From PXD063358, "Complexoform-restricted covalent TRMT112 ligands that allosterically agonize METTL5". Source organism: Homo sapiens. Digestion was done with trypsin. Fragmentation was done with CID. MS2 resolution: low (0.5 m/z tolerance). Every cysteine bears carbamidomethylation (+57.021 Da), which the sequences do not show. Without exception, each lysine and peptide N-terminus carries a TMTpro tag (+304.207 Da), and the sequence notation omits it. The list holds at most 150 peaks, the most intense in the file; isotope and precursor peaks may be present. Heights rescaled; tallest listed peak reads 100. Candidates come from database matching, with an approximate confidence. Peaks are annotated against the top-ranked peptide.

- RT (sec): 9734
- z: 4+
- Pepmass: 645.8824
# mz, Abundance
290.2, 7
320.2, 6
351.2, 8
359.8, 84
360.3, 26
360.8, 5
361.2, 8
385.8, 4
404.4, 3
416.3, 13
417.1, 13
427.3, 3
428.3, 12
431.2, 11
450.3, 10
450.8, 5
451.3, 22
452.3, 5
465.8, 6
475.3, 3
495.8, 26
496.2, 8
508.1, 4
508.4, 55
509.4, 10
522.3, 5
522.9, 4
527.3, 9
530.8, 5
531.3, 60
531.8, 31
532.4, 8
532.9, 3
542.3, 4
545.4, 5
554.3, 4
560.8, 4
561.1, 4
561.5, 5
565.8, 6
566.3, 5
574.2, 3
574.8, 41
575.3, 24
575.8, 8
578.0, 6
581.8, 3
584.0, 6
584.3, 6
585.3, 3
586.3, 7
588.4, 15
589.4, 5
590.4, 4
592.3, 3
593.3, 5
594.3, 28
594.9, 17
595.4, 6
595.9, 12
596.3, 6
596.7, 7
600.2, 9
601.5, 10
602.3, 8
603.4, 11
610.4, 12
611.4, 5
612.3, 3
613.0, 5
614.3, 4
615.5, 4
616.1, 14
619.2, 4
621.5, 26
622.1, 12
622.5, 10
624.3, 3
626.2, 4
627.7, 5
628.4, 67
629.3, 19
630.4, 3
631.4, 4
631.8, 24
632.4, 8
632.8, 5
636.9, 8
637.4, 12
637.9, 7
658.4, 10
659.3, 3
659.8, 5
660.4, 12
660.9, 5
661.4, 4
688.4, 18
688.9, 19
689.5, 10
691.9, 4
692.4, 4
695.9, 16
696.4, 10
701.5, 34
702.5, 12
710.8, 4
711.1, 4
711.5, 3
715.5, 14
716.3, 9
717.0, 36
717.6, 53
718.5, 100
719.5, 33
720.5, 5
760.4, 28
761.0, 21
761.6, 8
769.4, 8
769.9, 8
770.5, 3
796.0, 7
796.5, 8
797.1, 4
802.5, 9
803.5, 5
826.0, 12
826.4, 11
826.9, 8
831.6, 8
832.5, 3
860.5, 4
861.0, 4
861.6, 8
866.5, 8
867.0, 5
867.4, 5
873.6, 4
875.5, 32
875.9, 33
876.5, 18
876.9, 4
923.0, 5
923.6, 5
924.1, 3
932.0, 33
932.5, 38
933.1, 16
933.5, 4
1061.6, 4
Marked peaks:
- y1, 451.3
- y2, 508.4
- y3, 621.5
- y4, 718.5
- y4++, 359.8
- y5, 831.6
- y5++, 416.3
- y11++, 688.4
- y12++, 717.0
- b1, 404.4
- b2, 475.3
- b3, 588.4
- b4, 701.5
- b5, 861.6
- b7, 1061.6
- b10++, 631.8
- b12++, 695.9
- b14++, 826.0
- b15++, 875.9
- b16++, 932.5
- y3-H2O or b9++, 603.4
- b11++ or y10++, 660.4
- y13++ or b13-H2O++, 760.4
- y1 isotope, 452.3
- y2 isotope, 509.4
- b3 isotope, 589.4
- b4 isotope, 702.5
- y4 isotope, 719.5
- y5 isotope, 832.5
Ranked matches:
#1 VALICEASGGGAFLVLPLGK (confidence 99%)
PTMs: only the fixed ones
Precursor mass error: -0.0 ppm
Explained intensity: 36%
Bonds covered: 16 of 19
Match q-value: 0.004
Protein: Coronin-1A (CORO1A, P31146)
Location: 47-66
Protein's organism: Homo sapiens
Cleavage: one end was not made by the enzyme